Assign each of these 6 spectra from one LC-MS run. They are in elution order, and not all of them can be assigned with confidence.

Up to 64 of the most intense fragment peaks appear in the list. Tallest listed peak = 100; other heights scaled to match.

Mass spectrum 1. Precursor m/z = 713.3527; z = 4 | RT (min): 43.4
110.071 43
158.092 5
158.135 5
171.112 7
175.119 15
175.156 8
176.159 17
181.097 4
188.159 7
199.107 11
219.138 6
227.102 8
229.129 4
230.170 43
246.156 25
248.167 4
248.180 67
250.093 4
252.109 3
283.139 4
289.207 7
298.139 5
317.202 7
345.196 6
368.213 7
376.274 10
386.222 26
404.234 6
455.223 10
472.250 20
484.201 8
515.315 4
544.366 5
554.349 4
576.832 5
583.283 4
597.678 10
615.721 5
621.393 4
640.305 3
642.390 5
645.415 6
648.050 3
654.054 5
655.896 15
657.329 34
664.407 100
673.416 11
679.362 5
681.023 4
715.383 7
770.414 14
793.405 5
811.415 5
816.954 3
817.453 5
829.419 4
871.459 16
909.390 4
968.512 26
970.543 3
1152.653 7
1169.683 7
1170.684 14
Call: no reliable match

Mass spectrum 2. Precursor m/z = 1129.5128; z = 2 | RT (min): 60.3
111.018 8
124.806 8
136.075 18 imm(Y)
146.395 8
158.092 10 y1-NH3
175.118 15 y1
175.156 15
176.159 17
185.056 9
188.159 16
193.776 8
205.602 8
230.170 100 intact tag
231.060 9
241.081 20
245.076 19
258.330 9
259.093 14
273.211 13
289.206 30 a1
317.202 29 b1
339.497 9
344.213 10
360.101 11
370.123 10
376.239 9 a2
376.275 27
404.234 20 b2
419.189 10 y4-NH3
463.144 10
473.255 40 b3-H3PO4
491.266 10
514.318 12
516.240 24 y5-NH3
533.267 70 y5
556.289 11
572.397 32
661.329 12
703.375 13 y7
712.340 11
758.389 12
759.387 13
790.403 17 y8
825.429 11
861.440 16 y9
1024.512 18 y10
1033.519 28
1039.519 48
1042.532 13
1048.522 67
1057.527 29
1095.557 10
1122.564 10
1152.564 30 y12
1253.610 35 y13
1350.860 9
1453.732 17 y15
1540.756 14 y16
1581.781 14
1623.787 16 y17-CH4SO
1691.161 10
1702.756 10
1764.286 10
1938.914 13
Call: [+229.1629]-SSS[+79.9663]M[+15.9949]SSLTGAYASGIPSSSR (confidence 65%) / [+229.1629]-SSSM[+15.9949]S[+79.9663]SLTGAYASGIPSSSR (confidence 30%)

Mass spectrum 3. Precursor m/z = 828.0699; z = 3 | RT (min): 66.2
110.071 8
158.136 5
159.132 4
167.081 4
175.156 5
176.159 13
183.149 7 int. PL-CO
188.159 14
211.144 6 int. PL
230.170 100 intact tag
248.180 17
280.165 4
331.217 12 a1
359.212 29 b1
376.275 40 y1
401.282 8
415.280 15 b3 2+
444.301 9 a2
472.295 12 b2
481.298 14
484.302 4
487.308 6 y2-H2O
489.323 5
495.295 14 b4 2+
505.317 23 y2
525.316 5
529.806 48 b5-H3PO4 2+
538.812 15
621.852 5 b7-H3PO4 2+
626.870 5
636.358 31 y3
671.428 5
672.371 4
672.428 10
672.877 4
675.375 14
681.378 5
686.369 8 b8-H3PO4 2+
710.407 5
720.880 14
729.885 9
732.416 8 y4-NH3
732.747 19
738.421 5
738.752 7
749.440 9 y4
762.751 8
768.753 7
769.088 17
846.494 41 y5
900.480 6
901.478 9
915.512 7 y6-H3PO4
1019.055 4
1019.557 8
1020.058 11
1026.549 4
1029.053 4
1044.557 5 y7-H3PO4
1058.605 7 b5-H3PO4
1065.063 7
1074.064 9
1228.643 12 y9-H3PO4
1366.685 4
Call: [+229.1629]-EIK[+229.1629]C[+57.0215]S[+79.9663]PSES[+79.9663]PLMEK[+229.1629] (confidence 95%)
Monoisotopic mass: 2481.1906 Da; Bond coverage: 9 of 13; Stretches of unproven order: S5-S9

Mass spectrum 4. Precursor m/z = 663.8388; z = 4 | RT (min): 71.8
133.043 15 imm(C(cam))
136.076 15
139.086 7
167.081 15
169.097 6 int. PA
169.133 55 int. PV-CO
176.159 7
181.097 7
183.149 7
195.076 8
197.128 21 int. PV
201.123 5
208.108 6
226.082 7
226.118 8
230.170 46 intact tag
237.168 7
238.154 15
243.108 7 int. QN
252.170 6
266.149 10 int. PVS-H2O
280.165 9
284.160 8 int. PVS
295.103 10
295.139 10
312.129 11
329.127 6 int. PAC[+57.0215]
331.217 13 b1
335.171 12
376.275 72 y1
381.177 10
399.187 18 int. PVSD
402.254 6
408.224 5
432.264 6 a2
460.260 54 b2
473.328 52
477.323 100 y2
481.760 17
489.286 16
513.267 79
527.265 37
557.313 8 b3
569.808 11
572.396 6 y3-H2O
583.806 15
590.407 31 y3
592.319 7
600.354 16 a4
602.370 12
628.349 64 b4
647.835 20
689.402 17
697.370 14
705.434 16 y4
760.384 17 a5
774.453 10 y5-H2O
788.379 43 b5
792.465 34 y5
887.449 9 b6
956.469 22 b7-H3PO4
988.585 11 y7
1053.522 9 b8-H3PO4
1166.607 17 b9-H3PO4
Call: [+229.1629]-TEPAC[+57.0215]VS[+79.9663]PIQNSAPVSDLTK[+229.1629] (confidence 99%)
Monoisotopic mass: 2651.3283 Da; Bond coverage: 12 of 19; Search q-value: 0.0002; Stretches of unproven order: S7-A13, P14-V15

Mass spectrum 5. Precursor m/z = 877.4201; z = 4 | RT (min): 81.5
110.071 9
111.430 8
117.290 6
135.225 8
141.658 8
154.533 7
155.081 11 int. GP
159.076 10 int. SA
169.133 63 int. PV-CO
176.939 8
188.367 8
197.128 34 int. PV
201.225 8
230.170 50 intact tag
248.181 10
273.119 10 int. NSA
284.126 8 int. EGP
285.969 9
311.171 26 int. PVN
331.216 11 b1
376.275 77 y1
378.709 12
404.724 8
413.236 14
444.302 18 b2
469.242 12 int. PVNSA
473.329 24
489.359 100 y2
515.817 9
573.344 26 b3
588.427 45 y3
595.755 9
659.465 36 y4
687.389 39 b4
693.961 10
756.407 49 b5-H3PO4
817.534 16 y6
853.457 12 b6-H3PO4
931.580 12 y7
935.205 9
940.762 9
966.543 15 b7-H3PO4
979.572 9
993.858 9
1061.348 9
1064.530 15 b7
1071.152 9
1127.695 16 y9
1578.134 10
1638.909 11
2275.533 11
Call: [+229.1629]-TLENS[+79.9663]PISS[+79.9663]C[+57.0215]DTSDTEGPVPVNSAAVLK[+229.1629] (confidence 25%) / [+229.1629]-TLENS[+79.9663]PISSC[+57.0215]DTS[+79.9663]DTEGPVPVNSAAVLK[+229.1629] (confidence 25%) / [+229.1629]-TLENS[+79.9663]PISSC[+57.0215]DT[+79.9663]SDTEGPVPVNSAAVLK[+229.1629] (confidence 15%) / [+229.1629]-TLENS[+79.9663]PISSC[+57.0215]DTSDT[+79.9663]EGPVPVNSAAVLK[+229.1629] (confidence 15%) / something else (confidence 20%)

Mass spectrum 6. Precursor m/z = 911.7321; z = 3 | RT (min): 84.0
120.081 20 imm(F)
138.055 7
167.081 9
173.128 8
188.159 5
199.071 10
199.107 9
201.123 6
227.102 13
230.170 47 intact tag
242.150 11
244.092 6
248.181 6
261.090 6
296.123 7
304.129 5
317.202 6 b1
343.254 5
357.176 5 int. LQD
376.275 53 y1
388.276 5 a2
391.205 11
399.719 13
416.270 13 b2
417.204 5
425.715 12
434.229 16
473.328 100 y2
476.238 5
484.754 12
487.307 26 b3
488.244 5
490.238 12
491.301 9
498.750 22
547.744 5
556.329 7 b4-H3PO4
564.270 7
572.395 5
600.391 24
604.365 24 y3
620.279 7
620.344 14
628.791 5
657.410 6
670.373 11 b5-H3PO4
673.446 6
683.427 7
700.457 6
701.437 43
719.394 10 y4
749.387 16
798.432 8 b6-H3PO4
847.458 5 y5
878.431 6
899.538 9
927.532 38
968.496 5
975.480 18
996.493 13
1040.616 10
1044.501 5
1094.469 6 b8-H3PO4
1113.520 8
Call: [+229.1629]-SVAS[+79.9663]NQS[+79.9663]EMEFSSLQDMPK[+229.1629] (confidence 85%) / something else (confidence 15%)
Monoisotopic mass: 2732.1881 Da; Bond coverage: 8 of 18; Stretches of unproven order: S4-L14

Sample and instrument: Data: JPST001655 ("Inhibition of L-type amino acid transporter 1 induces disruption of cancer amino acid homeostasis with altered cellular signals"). Species: Homo sapiens. Phosphoproteomics of three human biliary tract cancer cell lines treated briefly with the LAT1 inhibitor JPH203 versus untreated controls. Cells were treated for 15 or 30 minutes to find immediate phosphorylation signaling changes. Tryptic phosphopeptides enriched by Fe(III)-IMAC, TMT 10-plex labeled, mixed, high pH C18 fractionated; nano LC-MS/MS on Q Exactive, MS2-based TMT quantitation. Sample details: material: biliary tract cancer cells; strain: KKU-100; time: 30 min; extract: Fe(III)-IMAC phosphopeptide enrichment. For digestion, trypsin was used. The measurements were made on Q Exactive.